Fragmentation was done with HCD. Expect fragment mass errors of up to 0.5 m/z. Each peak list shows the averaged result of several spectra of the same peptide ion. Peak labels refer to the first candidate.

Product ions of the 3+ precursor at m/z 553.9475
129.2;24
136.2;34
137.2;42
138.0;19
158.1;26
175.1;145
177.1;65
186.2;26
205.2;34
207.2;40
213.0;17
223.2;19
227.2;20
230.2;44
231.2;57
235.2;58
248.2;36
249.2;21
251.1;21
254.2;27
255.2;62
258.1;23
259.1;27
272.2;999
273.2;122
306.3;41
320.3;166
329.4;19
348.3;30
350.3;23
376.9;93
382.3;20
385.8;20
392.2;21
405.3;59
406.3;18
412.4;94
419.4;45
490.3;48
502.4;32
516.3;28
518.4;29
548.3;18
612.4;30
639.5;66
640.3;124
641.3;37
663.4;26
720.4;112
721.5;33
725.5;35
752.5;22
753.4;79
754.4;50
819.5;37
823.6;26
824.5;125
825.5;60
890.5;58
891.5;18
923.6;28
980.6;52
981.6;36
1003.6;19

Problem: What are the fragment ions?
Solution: y1 = 175.1, y2 = 272.2, y4 = 516.3, y5 = 663.4, y6 = 720.4, y7 = 819.5, y8 = 890.5, y9 = 1003.6, y1-NH3 = 158.1, y2-H2O = 254.2, y2-NH3 = 255.2, b2-H2O = 258.1, b3-H2O = 405.3, b5-NH3 = 640.3, b5-H2O 2+ = 320.3, b6-H2O = 752.5, b6-NH3 = 753.4, b6-H2O 2+ = 376.9, b7-NH3 = 824.5, b7-H2O 2+ = 412.4, a2 = 248.2, b3-H2O 13C = 406.3, b5-NH3 13C = 641.3, y6 13C = 721.5, b7-NH3 13C = 825.5, y8 13C = 891.5

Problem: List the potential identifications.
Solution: QFFPHLAVGFEDPR [almost certain, 99%]

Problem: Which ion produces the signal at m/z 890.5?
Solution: You are looking at y8 at m/z 890.5, which corresponds to the last 8 residues (AVGFEDPR), charge 1+.

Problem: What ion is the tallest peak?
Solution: Peak at m/z 272.2, assigned y2: the last 2 residues (PR), charge 1+.

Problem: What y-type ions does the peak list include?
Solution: y1, y2, y4, y5, y6, y7, y8 and y9.